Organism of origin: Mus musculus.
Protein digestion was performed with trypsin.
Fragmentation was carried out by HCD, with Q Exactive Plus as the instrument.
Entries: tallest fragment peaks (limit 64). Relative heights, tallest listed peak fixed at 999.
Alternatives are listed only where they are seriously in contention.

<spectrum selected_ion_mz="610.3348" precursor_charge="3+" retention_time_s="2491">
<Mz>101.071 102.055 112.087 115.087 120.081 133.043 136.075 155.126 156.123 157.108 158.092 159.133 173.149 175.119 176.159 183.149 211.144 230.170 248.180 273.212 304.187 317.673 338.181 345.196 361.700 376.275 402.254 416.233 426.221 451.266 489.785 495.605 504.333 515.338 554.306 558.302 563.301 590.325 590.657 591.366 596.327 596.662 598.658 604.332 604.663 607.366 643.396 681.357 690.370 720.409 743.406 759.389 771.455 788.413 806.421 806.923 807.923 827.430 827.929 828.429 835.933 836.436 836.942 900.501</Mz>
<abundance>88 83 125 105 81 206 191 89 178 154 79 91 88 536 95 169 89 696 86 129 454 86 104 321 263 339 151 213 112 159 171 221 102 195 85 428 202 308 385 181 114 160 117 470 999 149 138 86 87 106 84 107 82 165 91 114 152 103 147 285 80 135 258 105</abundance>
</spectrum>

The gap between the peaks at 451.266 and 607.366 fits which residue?
gap=156.100; residue=arginine (R); residue mass=156.101

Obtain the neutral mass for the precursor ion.
1827.983 Da; that is (m/z − 1.00728) times 3.

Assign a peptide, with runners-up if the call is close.
[TMT6plex]-DK[TMT6plex]FEEDRIYR
Confidence in the match: almost certain

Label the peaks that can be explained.
precursor-NH3^3 (604.663); whole tag (230.170); y1 (175.119); precursor-H2O^3 (604.332); y4^2 (304.187); b1 (345.196); y5^2 (361.700); y9^3 (495.605); imm Y (136.075); b4^2 (489.785); y3 (451.266); y1-H2O (157.108); y4 (607.366); imm R-NH3 (112.087); y6^2 (426.221); y2 (338.181); b7-NH3^2 (681.357); b5^2 (554.306); imm E (102.055); imm F (120.081); y1-NH3 (158.092)